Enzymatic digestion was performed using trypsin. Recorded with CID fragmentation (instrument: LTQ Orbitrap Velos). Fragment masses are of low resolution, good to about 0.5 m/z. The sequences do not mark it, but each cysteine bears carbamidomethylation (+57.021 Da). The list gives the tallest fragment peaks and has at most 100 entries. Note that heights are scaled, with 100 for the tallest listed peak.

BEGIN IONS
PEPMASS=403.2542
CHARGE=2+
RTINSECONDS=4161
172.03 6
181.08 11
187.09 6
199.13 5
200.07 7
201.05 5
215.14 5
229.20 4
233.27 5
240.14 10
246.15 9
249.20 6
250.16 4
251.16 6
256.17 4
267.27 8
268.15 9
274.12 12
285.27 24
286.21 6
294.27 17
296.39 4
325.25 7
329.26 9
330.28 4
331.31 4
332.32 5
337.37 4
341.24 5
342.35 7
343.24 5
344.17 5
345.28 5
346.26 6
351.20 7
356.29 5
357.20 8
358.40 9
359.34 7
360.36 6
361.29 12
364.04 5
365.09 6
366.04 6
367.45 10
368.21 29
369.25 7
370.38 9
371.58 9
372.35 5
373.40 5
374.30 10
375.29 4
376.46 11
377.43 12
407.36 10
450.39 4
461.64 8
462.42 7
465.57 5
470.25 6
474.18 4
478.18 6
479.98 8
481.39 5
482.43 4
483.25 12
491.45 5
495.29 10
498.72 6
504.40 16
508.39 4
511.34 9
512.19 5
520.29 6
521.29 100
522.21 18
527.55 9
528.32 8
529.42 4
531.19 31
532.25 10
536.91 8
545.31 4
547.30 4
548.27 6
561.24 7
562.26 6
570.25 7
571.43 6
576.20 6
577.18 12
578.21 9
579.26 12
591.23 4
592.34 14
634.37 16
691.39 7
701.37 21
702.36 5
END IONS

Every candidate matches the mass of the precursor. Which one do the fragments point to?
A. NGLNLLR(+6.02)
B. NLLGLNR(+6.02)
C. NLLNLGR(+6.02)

The answer is A. Matched b and y ions by option: 10 for A, 8 for B and 8 for C.

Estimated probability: 99%
Matched peaks:
181.08: y1
294.27: y2
407.36: y3
521.29: y4
634.37: y5
172.03: b2
285.27: b3
267.27: b3-H2O
268.15: b3-NH3
495.29: b5-NH3
522.21: y4+i